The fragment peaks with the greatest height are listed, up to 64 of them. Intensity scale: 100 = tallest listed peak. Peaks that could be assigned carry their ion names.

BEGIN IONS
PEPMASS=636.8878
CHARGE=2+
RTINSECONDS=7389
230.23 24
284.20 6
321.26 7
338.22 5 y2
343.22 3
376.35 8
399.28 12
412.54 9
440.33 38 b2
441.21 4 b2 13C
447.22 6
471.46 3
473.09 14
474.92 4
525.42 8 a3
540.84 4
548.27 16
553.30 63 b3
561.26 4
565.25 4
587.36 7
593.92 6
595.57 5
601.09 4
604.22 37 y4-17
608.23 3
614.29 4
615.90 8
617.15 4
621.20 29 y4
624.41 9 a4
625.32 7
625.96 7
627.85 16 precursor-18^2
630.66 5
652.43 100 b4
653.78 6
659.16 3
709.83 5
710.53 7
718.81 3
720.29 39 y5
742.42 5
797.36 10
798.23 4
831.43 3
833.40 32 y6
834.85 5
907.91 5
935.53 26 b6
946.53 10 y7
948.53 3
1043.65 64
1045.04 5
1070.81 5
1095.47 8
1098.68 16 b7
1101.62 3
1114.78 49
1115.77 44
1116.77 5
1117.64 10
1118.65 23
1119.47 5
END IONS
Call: (+229.16)-PLIVPWYR
Reliability: 99%
Precursor error: +1.4 ppm | Cleavages seen: 6 of 7 | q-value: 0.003 | Species: Paratrimastix pyriformis | Observed mass: 1271.761 Da | Stretches of unproven order: P5-W6

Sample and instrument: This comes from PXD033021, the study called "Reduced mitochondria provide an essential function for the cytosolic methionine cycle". The sample was prepared from Paratrimastix pyriformis. The peptides result from digestion with trypsin. Instrument and fragmentation method: Orbitrap Fusion, CID. MS2 resolution: low (0.5 m/z tolerance).